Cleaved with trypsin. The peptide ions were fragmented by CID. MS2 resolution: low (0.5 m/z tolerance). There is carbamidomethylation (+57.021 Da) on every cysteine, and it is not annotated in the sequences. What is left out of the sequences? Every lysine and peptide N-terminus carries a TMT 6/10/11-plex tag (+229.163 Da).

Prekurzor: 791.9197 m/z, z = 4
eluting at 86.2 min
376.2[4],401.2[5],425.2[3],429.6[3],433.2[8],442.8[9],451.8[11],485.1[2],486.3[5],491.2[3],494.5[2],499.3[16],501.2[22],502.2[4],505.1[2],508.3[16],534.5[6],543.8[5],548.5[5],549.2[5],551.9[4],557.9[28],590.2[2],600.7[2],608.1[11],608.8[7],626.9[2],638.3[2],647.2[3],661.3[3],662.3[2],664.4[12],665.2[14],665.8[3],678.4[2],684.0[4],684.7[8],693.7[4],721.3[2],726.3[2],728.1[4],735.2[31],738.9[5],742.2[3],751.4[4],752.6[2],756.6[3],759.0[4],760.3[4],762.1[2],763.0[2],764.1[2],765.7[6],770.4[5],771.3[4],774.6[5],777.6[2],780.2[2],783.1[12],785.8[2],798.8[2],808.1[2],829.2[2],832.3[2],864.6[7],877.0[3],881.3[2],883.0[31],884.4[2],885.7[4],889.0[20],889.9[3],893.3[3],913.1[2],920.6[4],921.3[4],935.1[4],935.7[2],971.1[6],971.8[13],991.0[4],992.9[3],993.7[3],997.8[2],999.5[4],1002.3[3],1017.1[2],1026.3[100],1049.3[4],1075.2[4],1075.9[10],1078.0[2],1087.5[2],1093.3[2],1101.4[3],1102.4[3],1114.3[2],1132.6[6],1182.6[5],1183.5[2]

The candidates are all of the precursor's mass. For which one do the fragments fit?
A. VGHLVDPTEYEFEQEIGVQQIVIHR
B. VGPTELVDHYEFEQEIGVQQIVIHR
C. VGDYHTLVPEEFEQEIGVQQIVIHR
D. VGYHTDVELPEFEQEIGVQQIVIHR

VGDYHTLVPEEFEQEIGVQQIVIHR (C). Matching the b and y ions to the spectrum gives 13 for A, 13 for B, 24 for C and 15 for D.

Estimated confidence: 99%
Peak annotations: 425.2 [y3+], 442.8 [b6-H2O++], 451.8 [b6++], 499.3 [b7-H2O++], 501.2 [b3+], 502.2 [b3+ 13C], 508.3 [b7++], 557.9 [b8++], 664.4 [b4+], 735.2 [b11++], 883.0 [y22-H2O+++], 889.0 [y22+++], 1026.3 [y17++], 1075.9 [y18++]